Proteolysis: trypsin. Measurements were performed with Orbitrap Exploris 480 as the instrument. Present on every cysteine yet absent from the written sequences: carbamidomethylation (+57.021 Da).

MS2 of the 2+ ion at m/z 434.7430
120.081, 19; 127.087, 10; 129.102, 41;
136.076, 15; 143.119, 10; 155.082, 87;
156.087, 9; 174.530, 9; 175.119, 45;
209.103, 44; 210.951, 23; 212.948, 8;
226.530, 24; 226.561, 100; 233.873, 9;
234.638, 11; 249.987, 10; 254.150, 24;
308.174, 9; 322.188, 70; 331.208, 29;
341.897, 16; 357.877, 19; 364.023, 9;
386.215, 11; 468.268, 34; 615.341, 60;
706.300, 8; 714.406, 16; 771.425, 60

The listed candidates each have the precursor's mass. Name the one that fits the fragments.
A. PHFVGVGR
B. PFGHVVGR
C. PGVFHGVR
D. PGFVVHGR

C, namely PGVFHGVR.

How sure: 99%
Annotation:
- 120.081: imm. F
- 127.087: a2+
- 155.082: b2+
- 156.087: b2+ 13C
- 175.119: y1+
- 234.638: y4++
- 254.150: b3+
- 308.174: y5++
- 331.208: y3+
- 386.215: y7++
- 468.268: y4+
- 615.341: y5+
- 714.406: y6+
- 771.425: y7+